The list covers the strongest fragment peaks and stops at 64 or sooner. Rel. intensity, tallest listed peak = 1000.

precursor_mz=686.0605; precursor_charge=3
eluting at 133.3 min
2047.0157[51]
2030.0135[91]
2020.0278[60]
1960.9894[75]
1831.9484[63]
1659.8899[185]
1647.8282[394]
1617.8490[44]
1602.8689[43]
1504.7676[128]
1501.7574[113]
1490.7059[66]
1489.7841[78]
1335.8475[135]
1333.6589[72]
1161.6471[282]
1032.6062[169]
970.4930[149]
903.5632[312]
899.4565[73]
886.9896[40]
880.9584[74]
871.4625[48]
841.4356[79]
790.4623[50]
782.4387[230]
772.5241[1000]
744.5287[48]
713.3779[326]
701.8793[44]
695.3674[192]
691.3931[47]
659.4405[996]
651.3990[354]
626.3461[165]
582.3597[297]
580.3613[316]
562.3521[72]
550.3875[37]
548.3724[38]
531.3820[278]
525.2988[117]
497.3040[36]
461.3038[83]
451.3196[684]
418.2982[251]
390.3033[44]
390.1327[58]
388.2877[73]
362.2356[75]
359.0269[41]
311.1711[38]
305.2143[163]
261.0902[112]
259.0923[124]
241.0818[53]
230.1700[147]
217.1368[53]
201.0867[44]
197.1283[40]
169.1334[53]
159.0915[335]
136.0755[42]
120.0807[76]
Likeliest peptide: [+304.2071]-LIQLMEEIMAEK[+304.2071]
Conf.: confident
Modified residues: a TMTpro tag on the N-terminus and a TMTpro tag on K12
Molecular formula: C79[13C]14H160N16[15N]4O26S2
Monoisotopic mass: 2055.1605 Da
Precursor mass error: -0.4 ppm
Cleavages seen: 11 of 11
Protein match: Probable ATP-dependent RNA helicase DDX17 (Ddx17, Q501J6)
Position in protein: 327-338
Species: Mus musculus
Residues whose order the peaks leave open: none
Annotation:
2047.0157[51] [unknown]
2030.0135[91] [unknown]
2020.0278[60] [unknown]
1960.9894[75] [unknown]
1831.9484[63] [unknown]
1659.8899[185] [unknown]
1647.8282[394] [unknown]
1617.8490[44] [unknown]
1602.8689[43] [unknown]
1504.7676[128] [unknown]
1501.7574[113] [unknown]
1490.7059[66] [unknown]
1489.7841[78] [unknown]
1335.8475[135] [unknown]
1333.6589[72] [unknown]
1161.6471[282] [b7+]
1032.6062[169] [b6+]
970.4930[149] [unknown]
903.5632[312] [b5+]
899.4565[73] [unknown]
886.9896[40] [unknown]
880.9584[74] [unknown]
871.4625[48] [unknown]
841.4356[79] [unknown]
790.4623[50] [unknown]
782.4387[230] [y4+]
772.5241[1000] [b4+]
744.5287[48] [a4+]
713.3779[326] [unknown]
701.8793[44] [unknown]
695.3674[192] [unknown]
691.3931[47] [unknown]
659.4405[996] [b3+]
651.3990[354] [y3+]
626.3461[165] [unknown]
582.3597[297] [unknown]
580.3613[316] [y2+]
562.3521[72] [y2-H2O+]
550.3875[37] [unknown]
548.3724[38] [unknown]
531.3820[278] [b2+]
525.2988[117] [unknown]
497.3040[36] [unknown]
461.3038[83] [unknown]
451.3196[684] [y1+]
418.2982[251] [b1+]
390.3033[44] [a1+]
390.1327[58] [int(MEE)]
388.2877[73] [unknown]
362.2356[75] [unknown]
359.0269[41] [unknown]
311.1711[38] [unknown]
305.2143[163] [whole tag]
261.0902[112] [int(ME)]
259.0923[124] [int(EE)]
241.0818[53] [int(EE-H2O)]
230.1700[147] [unknown]
217.1368[53] [unknown]
201.0867[44] [int(AE)]
197.1283[40] [unknown]
169.1334[53] [unknown]
159.0915[335] [unknown]
136.0755[42] [unknown]
120.0807[76] [unknown]

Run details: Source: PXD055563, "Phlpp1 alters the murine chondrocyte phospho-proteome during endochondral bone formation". This sample is of Mus musculus origin. Sample conditions: material: chondrocytes; extract: total protein (unenriched); fraction: 06. The peptides result from digestion with trypsin. Instrument used: Orbitrap Fusion Lumos.